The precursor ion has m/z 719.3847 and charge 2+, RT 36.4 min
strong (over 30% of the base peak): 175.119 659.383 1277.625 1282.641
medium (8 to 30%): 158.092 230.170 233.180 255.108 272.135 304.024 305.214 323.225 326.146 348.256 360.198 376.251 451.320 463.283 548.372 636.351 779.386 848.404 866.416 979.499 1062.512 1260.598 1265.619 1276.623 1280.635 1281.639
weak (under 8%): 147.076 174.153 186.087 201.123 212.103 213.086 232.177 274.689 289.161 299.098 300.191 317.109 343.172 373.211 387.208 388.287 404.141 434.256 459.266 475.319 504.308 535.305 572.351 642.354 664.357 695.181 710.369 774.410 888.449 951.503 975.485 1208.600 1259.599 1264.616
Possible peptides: {"(+304.21)-ASSNDSLVANR": 0.99}
Monoisotopic mass: 1436.7544 Da; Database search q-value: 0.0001; Taxon: Rattus norvegicus; Precursor neutral mass: 1436.755 Da; Order taken from the database: none
Fragment matches: y1-NH3 (158.092), y1 (175.119), AN internal (186.087), SL internal (201.123), y2-NH3 (272.135), y2 (289.161), SND-H2O internal (299.098), SLV internal (300.191), tag ion (305.214), SND internal (317.109), y3-NH3 (343.172), a1 (348.256), y3 (360.198), b1 (376.251), SSND internal (404.141), y4 (459.266), b2 (463.283), y5 (572.351), y6-NH3 (642.354), y6 (659.383), b4 (664.357), y7 (774.410), b5 (779.386), b6-H2O (848.404), b6 (866.416), y8 (888.449), a7 (951.503), y9 (975.485), b7 (979.499), y10 (1062.512)

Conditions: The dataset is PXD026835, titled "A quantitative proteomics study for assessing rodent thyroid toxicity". The material is from Rattus norvegicus. The sample: strain: Wistar (RjHan:WI), male; material: liver; fraction: 2. The proteins underwent trypsin digestion. Data were collected with HCD fragmentation on Q Exactive HF.